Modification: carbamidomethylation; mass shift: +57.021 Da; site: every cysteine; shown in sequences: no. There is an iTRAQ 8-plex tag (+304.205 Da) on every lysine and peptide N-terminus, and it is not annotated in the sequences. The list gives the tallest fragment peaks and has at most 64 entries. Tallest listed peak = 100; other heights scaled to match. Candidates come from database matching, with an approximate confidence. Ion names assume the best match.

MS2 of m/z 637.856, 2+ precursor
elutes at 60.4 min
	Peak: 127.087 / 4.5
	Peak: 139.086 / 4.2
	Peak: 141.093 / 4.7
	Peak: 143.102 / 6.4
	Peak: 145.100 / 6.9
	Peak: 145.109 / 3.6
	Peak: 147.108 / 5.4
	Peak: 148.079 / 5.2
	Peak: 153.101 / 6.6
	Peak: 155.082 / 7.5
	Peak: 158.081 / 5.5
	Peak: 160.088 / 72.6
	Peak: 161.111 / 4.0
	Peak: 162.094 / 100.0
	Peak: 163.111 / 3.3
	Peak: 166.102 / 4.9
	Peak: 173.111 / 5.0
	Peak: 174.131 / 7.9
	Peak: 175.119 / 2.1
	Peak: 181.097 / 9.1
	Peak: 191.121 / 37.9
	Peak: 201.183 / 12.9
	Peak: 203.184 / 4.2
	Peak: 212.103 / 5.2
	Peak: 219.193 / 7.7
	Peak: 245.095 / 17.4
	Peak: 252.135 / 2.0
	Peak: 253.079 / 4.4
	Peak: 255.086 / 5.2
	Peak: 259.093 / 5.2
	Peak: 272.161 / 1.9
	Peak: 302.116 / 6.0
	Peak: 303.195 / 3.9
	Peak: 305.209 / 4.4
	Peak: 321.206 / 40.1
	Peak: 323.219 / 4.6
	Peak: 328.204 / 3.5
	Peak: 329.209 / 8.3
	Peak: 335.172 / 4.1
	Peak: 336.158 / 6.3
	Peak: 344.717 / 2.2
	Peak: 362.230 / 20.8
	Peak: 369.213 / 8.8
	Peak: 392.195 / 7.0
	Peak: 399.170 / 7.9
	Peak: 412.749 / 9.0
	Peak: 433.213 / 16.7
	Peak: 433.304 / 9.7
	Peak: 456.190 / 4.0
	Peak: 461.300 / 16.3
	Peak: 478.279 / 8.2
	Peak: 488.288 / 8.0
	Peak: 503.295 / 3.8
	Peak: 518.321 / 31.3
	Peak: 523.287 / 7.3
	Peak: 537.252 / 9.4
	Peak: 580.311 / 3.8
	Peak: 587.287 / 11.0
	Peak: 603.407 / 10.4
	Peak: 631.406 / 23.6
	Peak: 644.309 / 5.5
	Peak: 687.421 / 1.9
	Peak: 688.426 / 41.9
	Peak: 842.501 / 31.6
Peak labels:
y(3) 336.158
y(4) 433.213
y(6) 587.287
y(7) 644.309
b(1) 362.230
b(2) 461.300
b(3) 518.321
b(4) 631.406
b(5) 688.426
b(7) 842.501
y(3)-64 272.161
y(4)-64 369.213
y(6)-64 523.287
y(7)-64 580.311
a(2) 433.304
a(4) 603.407
internal GPG 212.103
internal PGP 252.135
internal GPM(+15.99) 302.116
internal PGPM(+15.99) 399.170
internal PGPM(+15.99)G 456.190
tag ion 305.209
Best hit: GVGLGPGPM(+15.99)GL, 80%; alternatively GVGLGPGP(+15.99)MGL, 20%
Source protein: Collagen alpha-2(I) chain (COL1A2, P08123)
Residues: 85-95
Protein's organism: Homo sapiens
Neutral mass: 1273.697 Da

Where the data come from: Taxonomy: Homo sapiens. Proteins were digested with trypsin. Tandem mass spectra were obtained on Q Exactive.